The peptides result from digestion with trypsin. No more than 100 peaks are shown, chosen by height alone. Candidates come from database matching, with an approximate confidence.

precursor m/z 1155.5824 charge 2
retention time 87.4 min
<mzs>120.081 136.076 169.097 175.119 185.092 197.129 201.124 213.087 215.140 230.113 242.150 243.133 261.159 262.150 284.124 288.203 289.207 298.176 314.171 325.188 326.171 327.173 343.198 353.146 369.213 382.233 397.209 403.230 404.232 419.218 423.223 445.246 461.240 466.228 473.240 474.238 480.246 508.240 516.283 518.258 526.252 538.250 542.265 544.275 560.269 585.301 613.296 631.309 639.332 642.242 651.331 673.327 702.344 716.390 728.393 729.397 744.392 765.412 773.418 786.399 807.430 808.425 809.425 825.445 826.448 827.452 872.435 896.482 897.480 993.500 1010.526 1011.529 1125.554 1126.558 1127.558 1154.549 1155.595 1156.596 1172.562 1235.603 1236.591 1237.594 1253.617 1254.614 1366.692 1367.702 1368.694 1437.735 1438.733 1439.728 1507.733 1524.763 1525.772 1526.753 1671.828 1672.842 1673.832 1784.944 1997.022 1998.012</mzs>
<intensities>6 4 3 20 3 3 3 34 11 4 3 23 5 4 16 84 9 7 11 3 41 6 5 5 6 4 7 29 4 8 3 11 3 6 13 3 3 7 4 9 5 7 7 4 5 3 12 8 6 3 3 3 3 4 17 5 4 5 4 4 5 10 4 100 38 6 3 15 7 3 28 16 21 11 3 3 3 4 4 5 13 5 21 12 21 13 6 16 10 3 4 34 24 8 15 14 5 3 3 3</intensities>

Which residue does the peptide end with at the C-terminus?
Arginine, i.e. R.

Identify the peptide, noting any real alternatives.
LEAPDLFSALQDNAPPIDDLR, probability 0.99

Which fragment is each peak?
m/z 120.08: imm F
m/z 169.10: internal AP
m/z 175.12: y(1)
m/z 185.09: internal PD-CO
m/z 213.09: internal PD
m/z 215.14: a(2)
m/z 242.15: internal LQ
m/z 243.13: b(2)
m/z 261.16: internal LF
m/z 284.12: internal APD
m/z 288.20: y(2)
m/z 289.21: y(2) 13C
m/z 314.17: b(3)
m/z 326.17: internal PDL
m/z 327.17: internal PDL 13C
m/z 397.21: internal APDL
m/z 403.23: y(3)
m/z 404.23: y(3) 13C
m/z 423.22: internal PPID
m/z 473.24: internal PDLF
m/z 508.24: b(5)-H2O
m/z 518.26: y(4)
m/z 526.25: b(5)
m/z 538.25: internal PPIDD
m/z 560.27: internal PDLFS
m/z 631.31: internal PDLFSA
m/z 639.33: b(6)
m/z 651.33: internal PPIDDL
m/z 728.39: y(6)
m/z 729.40: y(6) 13C
m/z 786.40: b(7)
m/z 807.43: y(7)-H2O
m/z 808.43: y(7)-NH3
m/z 809.43: y(7)-NH3 13C
m/z 825.45: y(7)
m/z 826.45: y(7) 13C
m/z 827.45: y(7) 13C2
m/z 896.48: y(8)
m/z 897.48: y(8) 13C
m/z 993.50: y(9)-NH3
m/z 1010.53: y(9)
m/z 1011.53: y(9) 13C
m/z 1125.55: y(10)
m/z 1126.56: y(10) 13C
m/z 1127.56: y(10) 13C2
m/z 1235.60: y(11)-H2O
m/z 1236.59: y(11)-NH3
m/z 1237.59: y(11)-NH3 13C
m/z 1253.62: y(11)
m/z 1254.61: y(11) 13C
m/z 1366.69: y(12)
m/z 1367.70: y(12) 13C
m/z 1368.69: y(12) 13C2
m/z 1437.74: y(13)
m/z 1438.73: y(13) 13C
m/z 1439.73: y(13) 13C2
m/z 1507.73: y(14)-NH3
m/z 1524.76: y(14)
m/z 1525.77: y(14) 13C
m/z 1671.83: y(15)
m/z 1672.84: y(15) 13C
m/z 1673.83: y(15) 13C2

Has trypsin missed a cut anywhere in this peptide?
Missed cleavages: none.

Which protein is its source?
Endonuclease/exonuclease/phosphatase domain-containing protein (PTSG_10930, F2URF1, Salpingoeca rosetta), residues 768 to 788.

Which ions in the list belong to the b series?
b2, b3, b5, b6 and b7.

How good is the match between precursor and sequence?
Taking 1155.5842 as the calculated m/z, the error equals -1.6 ppm.